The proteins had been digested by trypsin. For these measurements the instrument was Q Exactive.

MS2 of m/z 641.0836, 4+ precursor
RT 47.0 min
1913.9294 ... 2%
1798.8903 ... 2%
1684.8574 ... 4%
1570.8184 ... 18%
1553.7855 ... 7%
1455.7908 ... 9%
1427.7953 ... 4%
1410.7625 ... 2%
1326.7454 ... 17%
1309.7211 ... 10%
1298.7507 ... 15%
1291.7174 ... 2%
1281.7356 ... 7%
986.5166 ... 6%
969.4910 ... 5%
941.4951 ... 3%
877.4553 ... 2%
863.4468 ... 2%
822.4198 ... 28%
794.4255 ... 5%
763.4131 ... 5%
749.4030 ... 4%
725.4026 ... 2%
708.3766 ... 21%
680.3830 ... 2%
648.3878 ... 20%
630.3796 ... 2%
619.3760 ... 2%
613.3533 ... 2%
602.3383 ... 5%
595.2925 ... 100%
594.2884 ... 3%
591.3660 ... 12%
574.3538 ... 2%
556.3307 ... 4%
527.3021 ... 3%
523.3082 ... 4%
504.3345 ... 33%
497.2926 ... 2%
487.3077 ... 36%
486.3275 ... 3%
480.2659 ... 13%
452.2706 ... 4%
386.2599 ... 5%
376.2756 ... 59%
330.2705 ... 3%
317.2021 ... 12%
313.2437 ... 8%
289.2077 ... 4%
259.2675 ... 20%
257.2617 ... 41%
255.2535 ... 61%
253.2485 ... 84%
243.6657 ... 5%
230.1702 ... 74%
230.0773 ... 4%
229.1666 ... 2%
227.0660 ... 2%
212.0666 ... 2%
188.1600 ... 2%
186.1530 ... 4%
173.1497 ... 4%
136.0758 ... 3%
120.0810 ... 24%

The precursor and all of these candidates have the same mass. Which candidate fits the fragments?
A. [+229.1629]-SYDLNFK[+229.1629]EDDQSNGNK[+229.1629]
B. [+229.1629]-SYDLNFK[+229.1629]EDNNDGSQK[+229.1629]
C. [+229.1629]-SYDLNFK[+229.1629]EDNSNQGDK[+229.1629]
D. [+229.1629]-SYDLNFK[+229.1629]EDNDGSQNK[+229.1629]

B, i.e. [+229.1629]-SYDLNFK[+229.1629]EDNNDGSQK[+229.1629].

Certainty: 99%
Peak assignments: 120.08 is F immonium, 136.08 is Y immonium, 230.08 is internal DN, 230.17 is intact tag, 289.21 is a1, 317.20 is b1, 376.28 is y1, 452.27 is a2, 480.27 is b2, 486.33 is y2-H2O, 487.31 is y2-NH3, 504.33 is y2, 591.37 is y3, 595.29 is b3, 602.34 is internal K[+229.1629]ED, 619.38 is internal NFK[+229.1629], 630.38 is y4-H2O, 648.39 is y4, 680.38 is a4, 708.38 is b4, 749.40 is internal FK[+229.1629]ED, 763.41 is y5, 794.43 is a5, 822.42 is b5, 877.46 is y6, 941.50 is a6, 969.49 is b6, 1298.75 is a7, 1309.72 is b7-NH3, 1326.75 is b7, 1427.80 is a8, 1455.79 is b8, 1553.79 is b9-NH3, 1570.82 is b9, 1684.86 is b10, 1798.89 is b11, 1913.93 is b12